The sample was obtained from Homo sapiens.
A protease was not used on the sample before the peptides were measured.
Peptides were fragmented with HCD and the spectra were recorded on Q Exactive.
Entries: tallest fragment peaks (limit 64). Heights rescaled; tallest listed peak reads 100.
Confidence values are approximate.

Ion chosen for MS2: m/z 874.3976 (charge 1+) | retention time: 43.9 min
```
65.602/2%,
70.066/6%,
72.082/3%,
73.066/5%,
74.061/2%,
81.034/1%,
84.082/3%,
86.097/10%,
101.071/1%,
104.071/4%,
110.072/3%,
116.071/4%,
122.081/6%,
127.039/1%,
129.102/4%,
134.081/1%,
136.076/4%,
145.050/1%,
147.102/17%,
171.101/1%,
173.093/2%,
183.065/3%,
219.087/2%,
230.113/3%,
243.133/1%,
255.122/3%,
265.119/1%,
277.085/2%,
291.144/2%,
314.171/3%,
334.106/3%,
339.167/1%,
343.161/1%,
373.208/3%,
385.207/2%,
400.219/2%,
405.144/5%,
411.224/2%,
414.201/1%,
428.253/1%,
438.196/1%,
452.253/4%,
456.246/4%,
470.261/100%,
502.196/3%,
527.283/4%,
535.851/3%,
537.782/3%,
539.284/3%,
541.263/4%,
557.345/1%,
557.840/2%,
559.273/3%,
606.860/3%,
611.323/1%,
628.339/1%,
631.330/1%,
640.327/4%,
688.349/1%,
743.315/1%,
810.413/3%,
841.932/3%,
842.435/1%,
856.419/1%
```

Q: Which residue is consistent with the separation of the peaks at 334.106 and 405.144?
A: The gap is 71.038, which matches alanine (A), residue mass 71.037.

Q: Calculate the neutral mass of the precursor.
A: 873.390 Da, calculated as (m/z − 1.00728) × 1.

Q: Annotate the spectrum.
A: 373.208 is y4 | 470.261 is y5 | 277.085 is b2 | 334.106 is b3 | 405.144 is b4 | 502.196 is b5 | 452.253 is y5-18 | 438.196 is b5-64 | 339.167 is internal PPGS | 70.066 is P immonium | 86.097 is L/I immonium

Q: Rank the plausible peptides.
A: M(+15.99)EGAPPGSL, 99%

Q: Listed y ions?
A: y4 and y5.